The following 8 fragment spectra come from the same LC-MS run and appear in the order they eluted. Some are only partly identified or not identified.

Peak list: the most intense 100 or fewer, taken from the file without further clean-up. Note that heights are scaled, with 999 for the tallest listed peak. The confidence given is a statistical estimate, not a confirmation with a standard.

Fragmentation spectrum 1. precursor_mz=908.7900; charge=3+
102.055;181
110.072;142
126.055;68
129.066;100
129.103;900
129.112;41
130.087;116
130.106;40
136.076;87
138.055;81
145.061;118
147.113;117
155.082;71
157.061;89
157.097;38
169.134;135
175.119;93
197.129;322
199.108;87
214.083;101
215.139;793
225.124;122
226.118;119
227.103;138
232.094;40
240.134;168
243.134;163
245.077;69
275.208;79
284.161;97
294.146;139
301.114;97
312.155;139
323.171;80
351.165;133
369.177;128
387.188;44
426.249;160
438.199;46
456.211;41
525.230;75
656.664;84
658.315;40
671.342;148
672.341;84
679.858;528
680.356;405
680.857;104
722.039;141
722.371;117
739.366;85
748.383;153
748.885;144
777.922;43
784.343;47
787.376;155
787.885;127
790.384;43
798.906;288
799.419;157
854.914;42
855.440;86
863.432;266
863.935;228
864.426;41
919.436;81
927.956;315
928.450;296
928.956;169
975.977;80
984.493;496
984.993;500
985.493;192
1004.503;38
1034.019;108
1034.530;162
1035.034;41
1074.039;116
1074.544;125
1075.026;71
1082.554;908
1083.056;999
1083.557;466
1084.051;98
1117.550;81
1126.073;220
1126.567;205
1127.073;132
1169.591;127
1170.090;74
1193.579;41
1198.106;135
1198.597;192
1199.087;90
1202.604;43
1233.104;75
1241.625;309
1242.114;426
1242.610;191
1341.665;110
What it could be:
#1 ELSGSSPVLEETHPAHQQGASRPGPR | 99%
Modifications: none
Theoretical neutral mass: 2723.3376 Da
Matched intensity: 71%
Source protein: Lysosomal alpha-glucosidase (GAA, P10253)
Species: Homo sapiens
Observed mass: 2723.348 Da
Annotation:
102.055	a1
110.072	Imm-H
129.066	int GA
129.112	Imm-R
145.061	int SG
155.082	int PG
169.134	int PV-CO
175.119	y1
197.129	int PV
214.083	int SGS-H2O
215.139	a2
225.124	b2-H2O
232.094	int SGS
243.134	b2
284.161	int SPV
312.155	b3-H2O
369.177	b4-H2O
387.188	b4
426.249	y4
456.211	b5-H2O
658.315	b7
671.342	y13-NH3^2
679.858	y13^2
680.356	y13^2+i
680.857	y13^2+2i
739.366	b8-H2O
748.383	y14^2
748.885	y14^2+i
790.384	y15-NH3^2
798.906	y15^2
854.914	y16-NH3^2
863.432	y16^2
863.935	y16^2+i
919.436	y17-NH3^2
927.956	y17^2
928.450	y17^2+i
928.956	y17^2+2i
975.977	y18-NH3^2
984.493	y18^2
984.993	y18^2+i
985.493	y18^2+2i
1034.019	y19^2
1034.530	y19^2+i
1035.034	y19^2+2i
1074.039	y20-NH3^2
1074.544	y20-NH3^2+i
1082.554	y20^2
1083.056	y20^2+i
1083.557	y20^2+2i
1084.051	y20^2+3i
1117.550	y21-NH3^2
1126.073	y21^2
1126.567	y21^2+i
1127.073	y21^2+2i
1169.591	y22^2
1170.090	y22^2+i
1198.106	y23^2
1233.104	y24-NH3^2
1241.625	y24^2
1341.665	y13-NH3

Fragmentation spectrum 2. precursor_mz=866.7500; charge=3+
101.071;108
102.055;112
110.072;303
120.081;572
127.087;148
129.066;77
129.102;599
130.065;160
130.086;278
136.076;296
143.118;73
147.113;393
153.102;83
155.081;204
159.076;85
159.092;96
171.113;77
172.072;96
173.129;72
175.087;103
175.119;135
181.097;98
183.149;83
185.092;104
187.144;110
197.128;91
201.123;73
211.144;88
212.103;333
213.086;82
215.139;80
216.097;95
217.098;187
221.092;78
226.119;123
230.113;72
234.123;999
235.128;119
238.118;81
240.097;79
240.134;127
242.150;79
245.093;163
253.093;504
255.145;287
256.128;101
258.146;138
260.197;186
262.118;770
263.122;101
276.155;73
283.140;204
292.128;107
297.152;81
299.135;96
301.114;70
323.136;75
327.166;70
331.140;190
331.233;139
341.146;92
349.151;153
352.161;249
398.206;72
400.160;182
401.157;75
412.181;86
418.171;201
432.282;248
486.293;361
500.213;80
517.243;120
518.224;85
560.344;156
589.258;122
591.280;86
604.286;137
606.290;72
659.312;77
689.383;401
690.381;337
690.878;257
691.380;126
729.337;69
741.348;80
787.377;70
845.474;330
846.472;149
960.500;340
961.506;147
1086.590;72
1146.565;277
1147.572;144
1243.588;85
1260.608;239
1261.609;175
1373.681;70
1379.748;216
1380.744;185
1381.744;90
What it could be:
#1 NFSSVAASSGNTTLNGEDGVEQTAIK via the M+1 peak | 90%
Modifications: none
Theoretical neutral mass: 2596.2253 Da
Matched intensity: 60%
Source protein: Zinc finger MIZ domain-containing protein 1 (ZMIZ1, Q9ULJ6)
Species: Homo sapiens
Observed mass: 2597.228 Da (M+1 peak)
Annotation:
101.071	Imm-Q
102.055	Imm-E
120.081	Imm-F
129.102	y1-H2O
130.086	y1-NH3
143.118	int VA-CO
147.113	y1
159.076	int AS
171.113	int VA
172.072	int GN
187.144	int TL-CO
197.128	int TL-H2O
212.103	int QT-H2O
215.139	int TL
216.097	int NT
230.113	int QT
234.123	a2
235.128	a2+i
240.134	int SVA-H2O
242.150	int VAA
245.093	b2-NH3
258.146	int SVA
260.197	y2
262.118	b2
263.122	b2+i
301.114	int NGE
331.140	b3-H2O
331.233	y3
349.151	b3
418.171	b4-H2O
432.282	y4
517.243	b5-H2O
518.224	b5-NH3
560.344	y5
589.258	b6-NH3
606.290	b6
659.312	b7-H2O
689.383	y6
690.381	y6+i
691.380	y6+2i
845.474	y8
846.472	y8+i
960.500	y9
961.506	y9+i
1146.565	y11
1147.572	y11+i
1243.588	y12-NH3
1260.608	y12
1261.609	y12+i
1373.681	y13

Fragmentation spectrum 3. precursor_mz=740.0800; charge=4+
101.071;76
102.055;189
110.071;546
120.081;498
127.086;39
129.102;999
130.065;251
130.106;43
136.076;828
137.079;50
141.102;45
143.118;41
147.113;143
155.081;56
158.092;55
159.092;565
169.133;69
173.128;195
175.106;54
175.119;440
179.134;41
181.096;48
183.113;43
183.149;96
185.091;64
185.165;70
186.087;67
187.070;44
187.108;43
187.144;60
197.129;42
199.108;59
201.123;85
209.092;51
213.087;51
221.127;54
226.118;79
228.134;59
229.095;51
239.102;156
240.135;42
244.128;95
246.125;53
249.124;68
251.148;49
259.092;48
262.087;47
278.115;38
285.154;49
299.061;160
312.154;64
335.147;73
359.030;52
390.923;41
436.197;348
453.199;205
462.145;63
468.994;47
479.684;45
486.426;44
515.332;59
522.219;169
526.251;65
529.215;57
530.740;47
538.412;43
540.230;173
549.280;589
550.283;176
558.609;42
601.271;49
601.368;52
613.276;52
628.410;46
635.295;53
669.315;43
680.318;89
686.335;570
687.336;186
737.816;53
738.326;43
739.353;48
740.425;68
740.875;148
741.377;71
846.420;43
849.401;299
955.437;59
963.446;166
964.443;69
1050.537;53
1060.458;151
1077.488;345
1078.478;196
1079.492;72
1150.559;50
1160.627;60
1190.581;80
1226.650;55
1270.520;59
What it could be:
#1 [Carbamyl]-M[Oxidation]IDVDSLTDKEC[Carbamidomethyl]DWLNNYHLTC[Carbamidomethyl]R | 90%
Modifications: carbamylation on the N-terminus, oxidation on M1, carbamidomethylation on C12 and carbamidomethylation on C22
Theoretical neutral mass: 2956.2790 Da
Matched intensity: 52%
Source protein: Xaa-Pro aminopeptidase 1 (XPNPEP1, Q9NQW7)
Species: Homo sapiens
Observed mass: 2956.291 Da
Annotation:
102.055	Imm-E
110.071	Imm-H
136.076	Imm-Y
137.079	Imm-Y+i
158.092	y1-NH3
159.092	Imm-W
173.128	int SL-CO
175.119	y1
183.113	int SL-H2O
201.123	int SL
228.134	int LN
229.095	int NN
240.135	b2-CH4SO
244.128	int DK
251.148	int HL
262.087	int TC[Carbamidomethyl]
278.115	int NY
335.147	y2
436.197	y3
462.145	int C[Carbamidomethyl]DW
529.215	int NNYH
530.740	y8-NH3^2
549.280	y4
550.283	y4+i
669.315	y5-NH3
680.318	y10-NH3^2
686.335	y5
687.336	y5+i
849.401	y6
963.446	y7
964.443	y7+i
1060.458	y8-NH3
1077.488	y8
1190.581	y9

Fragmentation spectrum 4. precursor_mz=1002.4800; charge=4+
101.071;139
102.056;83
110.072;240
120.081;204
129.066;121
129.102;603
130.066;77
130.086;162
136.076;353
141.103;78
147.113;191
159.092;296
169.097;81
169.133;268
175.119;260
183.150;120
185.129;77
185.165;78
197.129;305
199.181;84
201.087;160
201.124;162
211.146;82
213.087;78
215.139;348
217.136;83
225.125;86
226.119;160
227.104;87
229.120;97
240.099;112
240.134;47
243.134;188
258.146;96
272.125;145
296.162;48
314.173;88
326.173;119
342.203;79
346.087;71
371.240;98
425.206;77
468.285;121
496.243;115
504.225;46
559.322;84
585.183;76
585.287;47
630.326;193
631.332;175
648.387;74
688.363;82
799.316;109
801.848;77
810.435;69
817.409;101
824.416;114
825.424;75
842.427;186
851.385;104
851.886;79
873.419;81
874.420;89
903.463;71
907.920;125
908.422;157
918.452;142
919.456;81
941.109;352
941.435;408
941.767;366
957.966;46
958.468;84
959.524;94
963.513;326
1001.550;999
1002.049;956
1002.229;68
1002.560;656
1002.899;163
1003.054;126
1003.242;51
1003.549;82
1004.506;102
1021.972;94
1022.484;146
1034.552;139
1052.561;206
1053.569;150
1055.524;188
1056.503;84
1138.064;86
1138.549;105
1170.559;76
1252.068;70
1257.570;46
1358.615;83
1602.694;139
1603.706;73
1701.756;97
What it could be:
#1 ELAEAAKEPLPVEQDDDIEVIVDETSDHTEETSPVR via the M+1 peak | 90%
Modifications: none
Theoretical neutral mass: 4004.8862 Da
Matched intensity: 32%
Source protein: Autophagy-related protein 16-1 (ATG16L1, Q676U5)
Species: Homo sapiens
Observed mass: 4005.891 Da (M+1 peak)
Annotation:
101.071	Imm-Q
102.056	a1
110.072	Imm-H
175.119	y1
215.139	a2
225.125	b2-H2O
243.134	b2
272.125	int AEA
296.162	b3-H2O
314.173	b3
326.173	int PVE
342.203	int IEV
346.087	int DDD
371.240	y3
425.206	b4-H2O
468.285	int KEPL
496.243	b5-H2O
559.322	y5
585.287	b6
688.363	y6
801.848	y14^2
817.409	y7
824.416	b8-H2O
825.424	b8-H2O+i
842.427	b8
851.385	y15^2
851.886	y15^2+i
907.920	y16^2
908.422	y16^2+i
918.452	y8
919.456	y8+i
1002.229	p^4
1021.972	y18^2
1034.552	b10-H2O
1052.561	b10
1053.569	b10+i
1055.524	y9
1257.570	y11
1358.615	y12
1602.694	y14
1603.706	y14+i
1701.756	y15

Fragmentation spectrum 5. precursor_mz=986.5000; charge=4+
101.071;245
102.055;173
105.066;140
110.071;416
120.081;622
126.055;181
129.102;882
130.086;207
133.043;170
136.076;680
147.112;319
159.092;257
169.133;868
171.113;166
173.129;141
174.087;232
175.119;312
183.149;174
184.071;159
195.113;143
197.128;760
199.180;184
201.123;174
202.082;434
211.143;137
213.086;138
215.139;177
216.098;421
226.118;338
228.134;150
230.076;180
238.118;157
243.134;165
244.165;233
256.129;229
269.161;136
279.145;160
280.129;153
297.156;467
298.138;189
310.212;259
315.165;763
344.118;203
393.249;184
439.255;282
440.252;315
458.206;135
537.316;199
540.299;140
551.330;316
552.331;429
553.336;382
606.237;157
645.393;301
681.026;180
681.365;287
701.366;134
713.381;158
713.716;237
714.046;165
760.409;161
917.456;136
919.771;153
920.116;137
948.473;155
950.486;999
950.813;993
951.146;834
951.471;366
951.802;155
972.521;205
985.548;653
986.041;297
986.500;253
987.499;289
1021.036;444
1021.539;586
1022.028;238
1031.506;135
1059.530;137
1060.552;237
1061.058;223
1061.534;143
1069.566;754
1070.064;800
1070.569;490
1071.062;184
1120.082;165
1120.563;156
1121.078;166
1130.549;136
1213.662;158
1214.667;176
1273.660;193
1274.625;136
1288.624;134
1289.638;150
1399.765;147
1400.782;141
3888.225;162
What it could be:
#1 NSLPVPVLETYNTC[Carbamidomethyl]DTPPPLNNLTPYRDDGKEALK via the M+1 peak | 85%
#2 something else | 15%
Modifications: carbamidomethylation on C14
Theoretical neutral mass: 3940.9517 Da
Matched intensity: 41%
Source protein: Actin-binding protein WASF2 (WASF2, Q9Y6W5)
Species: Homo sapiens
Observed mass: 3941.971 Da (M+1 peak)
Annotation:
102.055	Imm-E
129.102	y1-H2O
130.086	y1-NH3
133.043	Imm-C(cam)
136.076	Imm-Y
147.112	y1
174.087	a2
184.071	b2-H2O
202.082	b2
297.156	b3-H2O
298.138	b3-NH3
310.212	int LPV
315.165	b3
393.249	int PVPV
439.255	int PVLE
540.299	int PVLET
645.393	y6
681.026	y18^3
681.365	y18^3+i
713.381	y19^3
713.716	y19^3+i
714.046	y19^3+2i
760.409	y7
972.521	y17^2
1021.036	y18^2
1021.539	y18^2+i
1060.552	y19-H2O^2
1061.058	y19-H2O^2+i
1069.566	y19^2
1070.064	y19^2+i
1070.569	y19^2+2i
1071.062	y19^2+3i
1120.082	y20^2
1213.662	b11
1214.667	b11+i
1273.660	y11-H2O
1274.625	y11-NH3

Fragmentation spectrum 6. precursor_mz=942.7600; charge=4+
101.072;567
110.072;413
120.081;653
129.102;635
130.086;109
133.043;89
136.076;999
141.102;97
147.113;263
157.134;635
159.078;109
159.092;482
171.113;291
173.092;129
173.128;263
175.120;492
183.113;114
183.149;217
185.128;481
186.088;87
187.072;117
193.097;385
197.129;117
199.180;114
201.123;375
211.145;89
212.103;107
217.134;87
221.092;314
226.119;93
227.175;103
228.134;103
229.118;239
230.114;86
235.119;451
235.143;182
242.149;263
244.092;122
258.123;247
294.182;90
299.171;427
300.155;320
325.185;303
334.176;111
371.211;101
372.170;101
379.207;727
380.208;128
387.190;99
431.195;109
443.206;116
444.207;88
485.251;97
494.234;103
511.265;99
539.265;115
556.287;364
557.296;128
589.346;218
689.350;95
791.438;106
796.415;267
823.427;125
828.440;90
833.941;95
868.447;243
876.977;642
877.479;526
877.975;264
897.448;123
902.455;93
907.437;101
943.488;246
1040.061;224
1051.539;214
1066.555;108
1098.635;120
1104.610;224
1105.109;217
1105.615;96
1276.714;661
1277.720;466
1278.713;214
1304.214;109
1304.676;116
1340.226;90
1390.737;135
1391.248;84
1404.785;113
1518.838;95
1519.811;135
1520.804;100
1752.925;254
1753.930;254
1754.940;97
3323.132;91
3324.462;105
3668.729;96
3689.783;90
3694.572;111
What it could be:
#1 LGQWAIGYVTADGNILQTIPHNKPLFQALIDGFR via the M+1 peak | 70%
#2 LGQWAIGYVTADGN[Deamidated]ILQTIPHNKPLFQALIDGFR | 20%
The 1 Da shift has two readings: isotope or deamidation.
Source protein: E3 ubiquitin-protein ligase CBL (CBL, P22681)
Species: Homo sapiens
Observed mass: 3767.011 Da (M+1 peak)
Annotation, taking the likeliest candidate:
101.072	Imm-Q
110.072	Imm-H
120.081	Imm-F
136.076	Imm-Y
159.092	Imm-W
171.113	b2
175.120	y1
242.149	int AIG
244.092	int ADG
299.171	b3
334.176	int IGY
379.207	y3
380.208	y3+i
485.251	b4
494.234	y4
539.265	b5-NH3
556.287	b5
791.438	y7
828.440	y14^2
876.977	y15^2
877.479	y15^2+i
877.975	y15^2+2i
902.455	y8-NH3
1066.555	y9
1104.610	y19^2
1105.109	y19^2+i
1105.615	y19^2+2i
1276.714	y11
1277.720	y11+i
1278.713	y11+2i
1304.214	y23^2
1404.785	y12
1518.838	y13
1752.925	y15
1753.930	y15+i
1754.940	y15+2i

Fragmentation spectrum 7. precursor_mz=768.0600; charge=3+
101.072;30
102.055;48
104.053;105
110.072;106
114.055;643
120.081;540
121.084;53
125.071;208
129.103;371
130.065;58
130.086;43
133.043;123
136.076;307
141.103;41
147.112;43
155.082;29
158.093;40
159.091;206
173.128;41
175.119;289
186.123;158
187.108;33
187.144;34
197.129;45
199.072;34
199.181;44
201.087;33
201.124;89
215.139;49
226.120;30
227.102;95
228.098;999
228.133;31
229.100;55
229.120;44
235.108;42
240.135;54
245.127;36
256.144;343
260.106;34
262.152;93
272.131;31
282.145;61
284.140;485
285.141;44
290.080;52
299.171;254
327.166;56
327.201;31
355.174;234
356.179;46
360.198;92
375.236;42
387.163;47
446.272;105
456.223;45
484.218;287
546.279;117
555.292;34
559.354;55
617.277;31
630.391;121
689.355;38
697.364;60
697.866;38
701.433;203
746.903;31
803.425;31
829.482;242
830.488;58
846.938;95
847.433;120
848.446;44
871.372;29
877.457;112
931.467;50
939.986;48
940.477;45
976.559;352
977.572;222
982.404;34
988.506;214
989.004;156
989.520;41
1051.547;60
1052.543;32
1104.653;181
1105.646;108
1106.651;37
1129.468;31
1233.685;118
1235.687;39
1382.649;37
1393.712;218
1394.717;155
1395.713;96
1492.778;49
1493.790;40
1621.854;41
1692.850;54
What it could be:
#1 [Acetyl]-ANVPWAEVC[Carbamidomethyl]EKFQAALALSR | 99%
Modifications: acetylation on the N-terminus and carbamidomethylation on C9
Theoretical neutral mass: 2301.1576 Da
Matched intensity: 73%
Source protein: KIF-binding protein (KIFBP, Q96EK5)
Species: Homo sapiens
Observed mass: 2301.158 Da
Annotation:
101.072	Imm-Q
102.055	Imm-E
114.055	b1
120.081	Imm-F
121.084	Imm-F+i
133.043	Imm-C(cam)
158.093	y1-NH3
159.091	Imm-W
173.128	int LS-CO
175.119	y1
197.129	int VP
201.087	int AE
201.124	int LS
228.098	b2
229.100	b2+i
229.120	int EV
245.127	y2-NH3
256.144	int PW-CO
260.106	int VC[Carbamidomethyl]
262.152	y2
284.140	int PW
285.141	int PW+i
290.080	int C[Carbamidomethyl]E
299.171	a3
327.166	b3
327.201	int AALA
355.174	int PWA
356.179	int PWA+i
375.236	y3
387.163	int WAE
446.272	y4
484.218	int PWAE
559.354	y5
630.391	y6
697.364	y12^2
697.866	y12^2+i
701.433	y7
746.903	y13^2
829.482	y8
830.488	y8+i
846.938	y15^2
847.433	y15^2+i
931.467	y16-NH3^2
939.986	y16^2
976.559	y9
988.506	y17^2
989.004	y17^2+i
1104.653	y10
1105.646	y10+i
1106.651	y10+2i
1233.685	y11
1393.712	y12
1394.717	y12+i
1395.713	y12+2i
1492.778	y13
1493.790	y13+i
1621.854	y14
1692.850	y15

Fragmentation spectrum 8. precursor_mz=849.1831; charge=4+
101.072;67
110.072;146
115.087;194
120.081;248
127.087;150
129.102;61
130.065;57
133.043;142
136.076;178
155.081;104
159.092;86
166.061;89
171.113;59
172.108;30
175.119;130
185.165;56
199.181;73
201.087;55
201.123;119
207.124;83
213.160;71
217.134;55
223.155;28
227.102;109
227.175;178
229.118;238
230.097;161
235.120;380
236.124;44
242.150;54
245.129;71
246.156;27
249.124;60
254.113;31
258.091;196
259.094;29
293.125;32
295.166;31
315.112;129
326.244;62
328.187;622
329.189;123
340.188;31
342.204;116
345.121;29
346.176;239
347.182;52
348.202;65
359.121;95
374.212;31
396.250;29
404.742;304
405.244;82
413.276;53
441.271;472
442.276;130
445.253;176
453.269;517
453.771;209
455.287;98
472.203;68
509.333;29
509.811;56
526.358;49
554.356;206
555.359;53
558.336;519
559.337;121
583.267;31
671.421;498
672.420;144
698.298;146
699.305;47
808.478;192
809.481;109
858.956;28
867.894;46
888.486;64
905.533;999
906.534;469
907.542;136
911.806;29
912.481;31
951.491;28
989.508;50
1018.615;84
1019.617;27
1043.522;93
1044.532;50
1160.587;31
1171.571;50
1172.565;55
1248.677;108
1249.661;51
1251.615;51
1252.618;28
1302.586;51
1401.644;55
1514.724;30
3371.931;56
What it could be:
#1 LGPC[Carbamidomethyl]SFAELVFRDWPELQDDIPHILAQAR | 99%
Modifications: carbamidomethylation on C4
Theoretical neutral mass: 3392.6976 Da
Matched intensity: 52%
Source protein: NACHT, LRR and PYD domains-containing protein 2 (NLRP2, Q9NX02)
Species: Homo sapiens
Observed mass: 3392.703 Da
Annotation:
101.072	Imm-Q
110.072	Imm-H
120.081	Imm-F
133.043	Imm-C(cam)
159.092	Imm-W
171.113	b2
175.119	y1
246.156	y2
315.112	int GPC[Carbamidomethyl]
340.188	int PEL
342.204	int ELV
345.121	int PC[Carbamidomethyl]S
348.202	int IPH
359.121	int QDD
374.212	y3
404.742	y7^2
405.244	y7^2+i
445.253	y4
453.269	y8^2
453.771	y8^2+i
472.203	int LQDD
509.811	y9^2
558.336	y5
559.337	y5+i
671.421	y6
672.420	y6+i
698.298	int PELQDD
699.305	int PELQDD+i
808.478	y7
809.481	y7+i
905.533	y8
906.534	y8+i
907.542	y8+2i
951.491	y16^2
989.508	y25^3
1018.615	y9
1019.617	y9+i
1160.587	y19^2
1248.677	y11

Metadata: The biological material was derived from Homo sapiens. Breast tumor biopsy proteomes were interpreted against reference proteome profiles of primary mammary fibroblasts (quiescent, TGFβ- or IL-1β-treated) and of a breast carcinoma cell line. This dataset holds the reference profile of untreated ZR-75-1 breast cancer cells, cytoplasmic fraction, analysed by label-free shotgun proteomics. The sample: strain: ZR-75-1; material: cultured breast cancer cells; health: breast carcinoma cell line; method: label-free LC-MS/MS, Q Exactive. Protease used: trypsin. Fragmentation = HCD.